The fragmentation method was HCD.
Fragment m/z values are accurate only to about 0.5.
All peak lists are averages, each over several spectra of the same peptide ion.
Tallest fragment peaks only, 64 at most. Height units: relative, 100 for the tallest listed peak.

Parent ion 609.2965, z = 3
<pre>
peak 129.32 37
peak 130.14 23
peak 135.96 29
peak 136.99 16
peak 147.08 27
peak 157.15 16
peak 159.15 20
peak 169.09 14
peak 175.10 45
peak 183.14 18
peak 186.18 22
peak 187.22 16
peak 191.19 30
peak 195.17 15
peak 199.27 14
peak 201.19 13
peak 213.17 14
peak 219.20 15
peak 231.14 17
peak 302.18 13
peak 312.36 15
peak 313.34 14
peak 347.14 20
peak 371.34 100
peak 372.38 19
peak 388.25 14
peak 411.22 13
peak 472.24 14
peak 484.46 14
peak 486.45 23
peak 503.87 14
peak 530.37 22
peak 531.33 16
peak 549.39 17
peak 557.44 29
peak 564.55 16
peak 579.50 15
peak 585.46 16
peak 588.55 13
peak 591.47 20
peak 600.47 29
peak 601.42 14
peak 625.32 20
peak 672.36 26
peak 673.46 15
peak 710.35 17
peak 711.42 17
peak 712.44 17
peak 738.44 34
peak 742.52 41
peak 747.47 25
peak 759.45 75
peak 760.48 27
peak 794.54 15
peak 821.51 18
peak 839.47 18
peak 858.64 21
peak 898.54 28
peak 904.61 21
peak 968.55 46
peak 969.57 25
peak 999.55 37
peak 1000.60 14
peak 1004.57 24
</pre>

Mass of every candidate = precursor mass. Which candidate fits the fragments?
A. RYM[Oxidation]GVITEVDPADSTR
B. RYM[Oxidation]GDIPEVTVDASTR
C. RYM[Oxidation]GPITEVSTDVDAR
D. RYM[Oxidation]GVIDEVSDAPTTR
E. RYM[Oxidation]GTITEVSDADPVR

E, RYM[Oxidation]GTITEVSDADPVR. Matches (b and y ions) = 3 for A, 2 for B, 1 for C, 3 for D and 15 for E.

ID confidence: confident, 99%
Assigned peaks:
y_3	371.34
y_7	759.45
b_8	968.55
y_1	175.10
a_1	129.32
b_6	738.44
y_5	557.44
y_7 M+1	760.48
y_6	672.36
b_8 M+1	969.57
y_4	486.45
y_3++	186.18
y_8	858.64
b_5	625.32
y_3 M+1	372.38
b_7-H2O	821.51
b_7	839.47
y_1-H2O	157.15